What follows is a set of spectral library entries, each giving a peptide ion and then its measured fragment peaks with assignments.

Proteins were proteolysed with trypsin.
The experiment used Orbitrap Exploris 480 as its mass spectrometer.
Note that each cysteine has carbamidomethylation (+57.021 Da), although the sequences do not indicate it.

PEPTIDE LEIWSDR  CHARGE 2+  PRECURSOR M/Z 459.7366
```
123.117(3)
130.065(3)
133.043(2)
136.076(9)
141.102(5)
152.107(2)
158.093(2) y1-NH3
172.115(8)
175.119(28) y1
175.138(2)
197.128(4)
203.084(16)
215.139(63) a2
216.121(9)
217.137(28)
226.755(11)
232.141(8)
243.134(54) b2
246.136(2)
257.197(5)
272.176(4) internal IW-CO
274.119(2) internal WS
290.146(2) y2
300.171(3) internal IW
317.175(9)
328.138(2)
338.675(2) y5++
356.217(2) b3
360.151(3) y3-NH3
363.177(6)
377.177(28) y3
384.177(2)
413.142(3)
435.270(2)
441.132(2)
441.692(3)
450.694(2)
476.263(2)
489.258(2)
526.229(4)
529.206(3)
545.248(4) y4-H2O
546.233(7) y4-NH3
563.257(86) y4
594.222(5)
612.241(10)
659.321(2) y5-NH3
672.267(11)
676.340(100) y5
725.317(2)
726.331(2)
777.331(4)
785.350(3)
787.375(9) y6-H2O
795.335(2)
805.382(43) y6
839.358(5)
856.373(10)
858.386(3)
863.343(7)
894.421(2)
895.457(2)
898.382(19)
917.388(13)
```
Match confidence: confident, 99%

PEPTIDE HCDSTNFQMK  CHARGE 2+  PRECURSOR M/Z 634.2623
```
120.081(42) imm(F)
129.102(27) y1-H2O
130.086(17) y1-NH3
133.043(4) imm(C(cam))
138.066(5)
147.113(30) y1
155.093(26)
165.102(4)
203.084(3)
213.123(4)
226.768(4)
253.075(3)
260.142(4) y2-H2O
262.118(3) internal NF
270.101(7) a2
276.067(4) internal CD
276.134(7) internal FQ
278.153(33) y2
281.070(9)
298.096(39) b2
304.104(3)
344.162(3)
388.201(7) y3-H2O
389.185(15) y3-NH3
395.113(7) b3-H2O
406.211(10) y3
413.122(10) b3
487.174(2) b8-NH3++
500.153(7) b4
553.279(10) y4
565.181(3)
583.192(7) b5-H2O
601.206(8) b5
616.750(3)
667.322(6) y5
697.239(18) b6-H2O
708.225(4)
715.245(62) b6
725.251(6)
742.274(3)
768.367(7) y6
799.277(5)
817.299(7)
834.317(15) a7
836.293(3)
844.300(4) b7-H2O
845.288(3) b7-NH3
853.308(4)
855.404(20) y7
862.313(52) b7
879.336(14)
953.407(4) y8-NH3
962.379(5) a8
970.427(43) y8
972.406(6)
973.344(6) b8-NH3
990.373(40) b8
1104.388(3) b9-NH3
1113.432(12) y9-NH3
1121.408(9) b9
1129.450(8)
1130.459(76) y9
1250.496(14)
1267.522(100) precursor
```
Match confidence: confident, 99%